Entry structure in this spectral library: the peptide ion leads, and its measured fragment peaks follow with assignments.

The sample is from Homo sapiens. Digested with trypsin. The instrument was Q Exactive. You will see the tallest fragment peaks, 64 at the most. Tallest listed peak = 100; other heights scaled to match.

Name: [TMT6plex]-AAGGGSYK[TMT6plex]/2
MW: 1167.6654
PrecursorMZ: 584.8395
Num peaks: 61
100.100 2
101.102 1
136.076 2 imm(Y)
155.125 2
173.150 8
175.119 1
175.156 2
176.160 5
186.153 9
188.160 8
218.150 1
221.159 1
229.167 1
230.170 100 tag ion
248.180 1
273.212 26 a_1
301.207 38 b_1
301.239 1
313.243 1
331.255 1
344.250 9 a_2
372.244 17 b_2
376.276 22 y_1
385.220 1
429.266 9 b_3
458.295 1 a_4
486.288 6 b_4
515.312 2 a_5
539.339 11 y_2
543.308 9 b_5
575.835 2 precursor-H2O^2
602.348 7 a_6
612.329 2 b_6-H2O
626.372 7 y_3
630.341 14 b_6
639.308 2
683.393 6 y_4
710.346 1
713.358 2
740.414 9 y_5
747.404 1
765.409 7 a_7
775.395 2 b_7-H2O
782.388 1
785.395 1
793.403 8 b_7
797.436 23 y_6
810.424 2
811.416 11
850.462 1 y_7-H2O
854.420 2
858.443 1
860.433 2
868.473 27 y_7
939.510 16
981.517 2
983.534 2
992.537 1
993.529 3
1010.548 23
1013.556 35
P(correct): 99%